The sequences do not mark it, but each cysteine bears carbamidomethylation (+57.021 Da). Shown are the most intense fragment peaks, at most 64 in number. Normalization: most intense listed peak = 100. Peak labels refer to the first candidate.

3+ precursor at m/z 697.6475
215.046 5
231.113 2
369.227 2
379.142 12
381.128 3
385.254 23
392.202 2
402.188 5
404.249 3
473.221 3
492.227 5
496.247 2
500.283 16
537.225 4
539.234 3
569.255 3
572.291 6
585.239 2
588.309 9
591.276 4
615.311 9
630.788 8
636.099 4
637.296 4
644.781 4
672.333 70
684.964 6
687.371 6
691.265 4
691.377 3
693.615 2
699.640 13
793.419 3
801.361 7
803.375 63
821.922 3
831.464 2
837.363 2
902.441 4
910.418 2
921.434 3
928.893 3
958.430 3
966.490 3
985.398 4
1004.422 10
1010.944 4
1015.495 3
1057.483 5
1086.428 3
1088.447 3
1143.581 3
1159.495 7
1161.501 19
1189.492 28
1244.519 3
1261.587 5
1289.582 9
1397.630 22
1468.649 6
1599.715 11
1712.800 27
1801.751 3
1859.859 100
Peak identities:
385.254 → y3
500.283 → y4
615.311 → y5
672.333 → y6
803.375 → y7
402.188 → y7++
902.441 → y8
630.788 → y11++
1397.630 → y12
1468.649 → y13
1599.715 → y14
1712.800 → y15
1859.859 → y16
379.142 → b3
492.227 → b4
1189.492 → b10
644.781 → b11++
921.434 → y16-H2O++
985.398 → b9-H2O
1161.501 → a10
392.202 → internal FLM
Sequences that fit:
#1 ACFLMAHN[Deamidated]GWVMGDDPLR (95%)
Modified residues: deamidation on N8
Theoretical neutral mass: 2089.9172 Da
Mass error: +1.6 ppm
Matched intensity: 71%
From protein: Glycogen debranching enzyme (AGL, P35573)
Residues: 452-469

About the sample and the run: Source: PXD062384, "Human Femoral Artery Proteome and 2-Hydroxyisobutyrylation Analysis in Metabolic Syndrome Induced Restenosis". In terms of species, the sample is from Homo sapiens. Protein digestion was performed with trypsin. Tandem mass spectra were obtained on timsTOF Pro. Note that fragments of known charge are reported as if singly charged.